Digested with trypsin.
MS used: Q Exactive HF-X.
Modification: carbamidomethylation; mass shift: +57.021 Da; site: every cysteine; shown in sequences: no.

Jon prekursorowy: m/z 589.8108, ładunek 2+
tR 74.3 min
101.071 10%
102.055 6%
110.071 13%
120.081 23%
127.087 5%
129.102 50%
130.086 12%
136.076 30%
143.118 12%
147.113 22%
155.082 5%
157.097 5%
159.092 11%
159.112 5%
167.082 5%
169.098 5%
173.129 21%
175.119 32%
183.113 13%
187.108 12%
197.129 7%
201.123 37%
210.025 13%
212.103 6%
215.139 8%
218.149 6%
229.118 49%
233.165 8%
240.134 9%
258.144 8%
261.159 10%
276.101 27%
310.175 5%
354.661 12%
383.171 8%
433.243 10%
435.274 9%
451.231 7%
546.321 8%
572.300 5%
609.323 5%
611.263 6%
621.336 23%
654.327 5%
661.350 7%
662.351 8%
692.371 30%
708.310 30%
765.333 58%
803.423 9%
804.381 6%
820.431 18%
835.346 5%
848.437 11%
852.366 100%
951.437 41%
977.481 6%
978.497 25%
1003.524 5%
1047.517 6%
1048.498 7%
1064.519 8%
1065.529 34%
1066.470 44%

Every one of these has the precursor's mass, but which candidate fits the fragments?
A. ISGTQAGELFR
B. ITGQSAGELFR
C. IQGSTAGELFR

Chosen: A (ISGTQAGELFR).

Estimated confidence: 0.99
Annotated peaks: 101.07 [imm Q], 102.06 [imm E], 120.08 [imm F], 173.13 [a(2)], 175.12 [y(1)], 183.11 [b(2)-H2O], 201.12 [b(2)], 240.13 [b(3)-H2O], 258.14 [b(3)], 435.27 [y(3)], 621.34 [y(5)], 692.37 [y(6)], 820.43 [y(7)], 978.50 [y(9)], 1047.52 [y(10)-H2O], 1048.50 [y(10)-NH3], 1065.53 [y(10)]